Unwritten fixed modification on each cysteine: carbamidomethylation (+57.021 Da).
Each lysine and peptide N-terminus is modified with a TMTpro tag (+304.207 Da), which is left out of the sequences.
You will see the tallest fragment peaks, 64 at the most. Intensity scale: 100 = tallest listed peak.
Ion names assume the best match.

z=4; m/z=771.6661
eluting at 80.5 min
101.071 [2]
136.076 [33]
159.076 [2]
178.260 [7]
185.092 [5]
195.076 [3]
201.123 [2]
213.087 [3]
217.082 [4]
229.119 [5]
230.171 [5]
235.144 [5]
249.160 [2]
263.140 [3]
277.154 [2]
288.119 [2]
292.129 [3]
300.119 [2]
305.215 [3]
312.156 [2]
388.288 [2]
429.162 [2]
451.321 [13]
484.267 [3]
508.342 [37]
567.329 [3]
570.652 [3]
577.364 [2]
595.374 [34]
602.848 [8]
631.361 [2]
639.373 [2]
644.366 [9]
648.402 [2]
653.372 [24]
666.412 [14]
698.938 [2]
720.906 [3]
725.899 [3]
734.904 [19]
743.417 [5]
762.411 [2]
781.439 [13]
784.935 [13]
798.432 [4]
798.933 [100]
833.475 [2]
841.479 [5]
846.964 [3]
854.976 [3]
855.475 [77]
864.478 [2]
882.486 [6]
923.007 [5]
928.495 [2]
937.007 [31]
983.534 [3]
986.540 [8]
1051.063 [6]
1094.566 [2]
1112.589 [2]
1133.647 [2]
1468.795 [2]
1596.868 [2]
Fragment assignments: 451.321 (y1 +K), 508.342 (y2 +G), 595.374 (y3 +S), 666.412 (y4 +A), 781.439 (y5 +D), 882.486 (y6 +T), 983.534 (y7 +T), 1133.647 (b7), 567.329 (b7^2), 602.848 (b8^2 +A), 653.372 (b9^2 +T), 1468.795 (b10 +Y), 734.904 (b10^2), 1596.868 (b11 +Q), 798.933 (b11^2), 855.475 (b12^2 +L), 937.007 (b13^2 +Y), 986.540 (b14^2 +V), 1051.063 (b15^2 +E), 577.364 (y3-H2O), 648.402 (y4-H2O), 864.478 (y6-H2O), 1094.566 (y8-H2O), 644.366 (b9-H2O^2), 725.899 (b10-H2O^2), 846.964 (b12-NH3^2), 928.495 (b13-NH3^2), 159.076 (int(AS)), 201.123 (int(LD-CO)), 217.082 (int(TD)), 229.119 (int(LD)), 235.144 (int(YV-CO)), 249.160 (int(LY-CO)), 263.140 (int(YV)), 277.154 (int(LY)), 288.119 (int(TDA)), 292.129 (int(YQ)), 101.071 (imm(Q)), 136.076 (imm(Y)), 305.215 (intact tag)
Best match: TLDRETIATYQLYVETTDASGK 99%
Chemical formula: C123[13C]14H221N29[15N]4O46 | Monoisotopic mass: 3082.6320 Da | Precursor error: +1.1 ppm | Intensity explained: 85% | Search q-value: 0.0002 | Precursor neutral mass: 3082.635 Da

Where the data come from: Organism: Mus musculus. Conditions of this sample: material: heart. The proteins were cleaved with trypsin. Peptides were fragmented with HCD and the spectra were recorded on Orbitrap Fusion Lumos.